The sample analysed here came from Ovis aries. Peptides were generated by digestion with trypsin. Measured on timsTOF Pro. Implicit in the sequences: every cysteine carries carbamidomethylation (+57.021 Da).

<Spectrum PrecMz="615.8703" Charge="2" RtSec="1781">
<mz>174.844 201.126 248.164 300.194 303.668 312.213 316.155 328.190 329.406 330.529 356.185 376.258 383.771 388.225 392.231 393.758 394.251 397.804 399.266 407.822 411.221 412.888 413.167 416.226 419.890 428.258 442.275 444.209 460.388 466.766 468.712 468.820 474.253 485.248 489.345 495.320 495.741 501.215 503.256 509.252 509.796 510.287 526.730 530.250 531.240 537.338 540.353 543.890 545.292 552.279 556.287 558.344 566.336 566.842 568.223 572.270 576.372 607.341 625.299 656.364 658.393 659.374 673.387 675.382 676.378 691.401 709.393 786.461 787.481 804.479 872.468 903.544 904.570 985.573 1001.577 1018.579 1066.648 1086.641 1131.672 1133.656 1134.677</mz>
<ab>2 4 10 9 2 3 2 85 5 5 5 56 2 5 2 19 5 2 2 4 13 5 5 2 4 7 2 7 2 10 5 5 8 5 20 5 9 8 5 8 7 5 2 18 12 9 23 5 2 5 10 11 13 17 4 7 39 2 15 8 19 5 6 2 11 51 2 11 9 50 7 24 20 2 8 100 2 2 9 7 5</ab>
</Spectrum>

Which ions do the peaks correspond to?
201.126 int. SI | 248.164 y2 | 300.194 a3 | 316.155 int. LDS | 328.190 b3 | 376.258 y3 | 489.345 y4 | 509.796 y9 2+ | 566.336 y10 2+ | 566.842 y10 2+ isotope | 576.372 y5 | 673.387 y6-H2O | 691.401 y6 | 786.461 y7-H2O | 804.479 y7 | 903.544 y8 | 1018.579 y9 | 1131.672 y10

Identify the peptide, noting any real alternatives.
VLDVLDSIKTK 99%

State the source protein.
Carbonic anhydrase 2 (CA2, P00922), residues 159 to 169 (other genes whose proteins hold it: 1).